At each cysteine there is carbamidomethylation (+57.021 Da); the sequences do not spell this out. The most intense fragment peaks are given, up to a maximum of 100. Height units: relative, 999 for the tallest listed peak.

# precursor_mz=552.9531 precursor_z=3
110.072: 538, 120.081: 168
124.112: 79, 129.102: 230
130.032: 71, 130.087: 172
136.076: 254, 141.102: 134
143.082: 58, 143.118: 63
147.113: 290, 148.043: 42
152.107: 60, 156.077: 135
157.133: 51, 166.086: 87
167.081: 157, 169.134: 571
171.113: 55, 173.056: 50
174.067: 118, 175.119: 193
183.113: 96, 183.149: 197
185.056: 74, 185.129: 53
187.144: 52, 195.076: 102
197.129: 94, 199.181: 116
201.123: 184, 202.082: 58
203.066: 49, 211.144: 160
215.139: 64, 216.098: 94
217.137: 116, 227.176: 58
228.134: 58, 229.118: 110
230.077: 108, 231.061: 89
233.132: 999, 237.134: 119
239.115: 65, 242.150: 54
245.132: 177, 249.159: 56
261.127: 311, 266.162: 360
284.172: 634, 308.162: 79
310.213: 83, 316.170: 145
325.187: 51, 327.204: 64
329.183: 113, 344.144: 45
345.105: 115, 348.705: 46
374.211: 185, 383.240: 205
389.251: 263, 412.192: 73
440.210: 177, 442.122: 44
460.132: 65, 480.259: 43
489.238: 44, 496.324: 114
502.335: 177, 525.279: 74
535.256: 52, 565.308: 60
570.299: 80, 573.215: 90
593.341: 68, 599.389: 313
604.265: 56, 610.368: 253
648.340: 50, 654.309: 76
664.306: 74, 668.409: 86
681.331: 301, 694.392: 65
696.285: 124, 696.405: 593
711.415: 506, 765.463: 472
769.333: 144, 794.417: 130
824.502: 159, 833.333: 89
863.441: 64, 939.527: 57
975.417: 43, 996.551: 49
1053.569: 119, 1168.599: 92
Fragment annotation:
110.072 → imm(H)
129.102 → y1-H2O
130.087 → y1-NH3
147.113 → y1
197.129 → b2-CH4SO
230.077 → internal DGG
233.132 → a2
261.127 → b2
266.162 → y2-H2O
284.172 → y2
310.213 → b3-CH4SO
327.204 → internal NLV
329.183 → internal LTN
344.144 → internal LDD
345.105 → internal DDGG
374.211 → b3
383.240 → y3
489.238 → b4
496.324 → y4
593.341 → y5-NH3
604.265 → b5
610.368 → y5
654.309 → b7-CH4SO
694.392 → y6-NH3
711.415 → y6
769.333 → b8-CH4SO
824.502 → y7
833.333 → b8
939.527 → y8
996.551 → y9
1053.569 → y10
1168.599 → y11
Sequence: M(+15.99)ILDDGGDLTNLVHK
Estimated confidence: probable
Mods: oxidation on M1
Molecular formula: C70H117N19O25S
Calculated mass: 1655.8189 Da
Observed mass: 1655.837 Da
Specificity: one end was not made by the enzyme
Order not fixed by the main ion series: M1-I2

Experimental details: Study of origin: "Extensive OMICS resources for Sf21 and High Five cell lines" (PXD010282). Organisms in this study: Spodoptera frugiperda and Trichoplusia ni. Sample details: strain: Sf21; material: cells; extract: tryptic peptides, high pH reversed-phase prefractionated; method: MaxQuant Andromeda peak list, HCD FTMS. The protease here was trypsin. Fragment m/z values are singly charged equivalents where a charge could be assigned, and as recorded otherwise.